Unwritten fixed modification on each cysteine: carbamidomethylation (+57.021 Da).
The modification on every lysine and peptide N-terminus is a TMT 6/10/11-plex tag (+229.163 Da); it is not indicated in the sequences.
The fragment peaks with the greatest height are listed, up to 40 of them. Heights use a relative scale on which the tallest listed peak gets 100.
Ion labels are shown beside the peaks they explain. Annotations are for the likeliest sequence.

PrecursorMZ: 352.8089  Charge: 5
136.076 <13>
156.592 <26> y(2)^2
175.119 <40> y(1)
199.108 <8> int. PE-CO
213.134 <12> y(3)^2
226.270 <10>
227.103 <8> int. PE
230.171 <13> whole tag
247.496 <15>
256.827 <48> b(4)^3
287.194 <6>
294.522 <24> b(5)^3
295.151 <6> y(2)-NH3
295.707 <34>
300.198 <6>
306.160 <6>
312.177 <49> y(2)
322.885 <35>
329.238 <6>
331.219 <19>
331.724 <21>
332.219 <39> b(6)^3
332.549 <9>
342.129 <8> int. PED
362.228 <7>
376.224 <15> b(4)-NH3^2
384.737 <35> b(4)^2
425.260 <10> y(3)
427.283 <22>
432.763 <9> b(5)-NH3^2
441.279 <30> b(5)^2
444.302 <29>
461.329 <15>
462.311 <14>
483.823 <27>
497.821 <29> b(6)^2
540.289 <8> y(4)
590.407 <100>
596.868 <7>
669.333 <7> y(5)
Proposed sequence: RRPELIPEDLHR - 99%
Chemical formula: C74[13C]4H131N24[15N]O21
Calculated mass: 1759.0056 Da
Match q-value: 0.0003
Protein's organism: Homo sapiens
Observed mass: 1759.008 Da
Order not shown by the fragments: R1-E4

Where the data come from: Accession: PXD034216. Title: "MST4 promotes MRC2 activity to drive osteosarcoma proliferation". The sample was sourced from Homo sapiens. Recorded for this sample: strain: SaOS-2; material: osteosarcoma cells; tmt mix: MST4 overexpression and empty vector control, three replicates each. Enzymatic digestion was performed using trypsin. Mass spectrometer Orbitrap Fusion, fragmentation HCD.